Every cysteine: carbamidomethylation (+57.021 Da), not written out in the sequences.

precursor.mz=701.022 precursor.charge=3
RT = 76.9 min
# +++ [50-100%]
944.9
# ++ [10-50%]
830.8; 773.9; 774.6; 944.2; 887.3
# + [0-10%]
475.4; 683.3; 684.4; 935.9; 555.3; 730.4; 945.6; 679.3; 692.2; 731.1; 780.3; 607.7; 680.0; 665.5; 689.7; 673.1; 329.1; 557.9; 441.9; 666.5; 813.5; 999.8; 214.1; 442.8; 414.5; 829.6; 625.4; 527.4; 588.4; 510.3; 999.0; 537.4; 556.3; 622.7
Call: NVDLLSDMVQEHDEPILK[+6.0201] [secure]
Formula: C84[13C]6H147N23O32S; Bond coverage: 8 of 17; Neutral mass: 2100.044 Da
What each peak is:
- b3, 329.1
- b5, 555.3
- b5 M+1, 556.3
- y9++, 557.9
- y11++, 673.1
- y12++, 730.4
- y13++, 773.9
- b14++, 813.5
- y14++, 830.8
- y15++, 887.3
- y16++, 944.9

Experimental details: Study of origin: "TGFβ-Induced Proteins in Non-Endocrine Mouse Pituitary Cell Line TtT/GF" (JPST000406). The sample under study is from Mus musculus. The digestion used trypsin. Instrument = LTQ Orbitrap. MS2 resolution: low (0.5 m/z tolerance).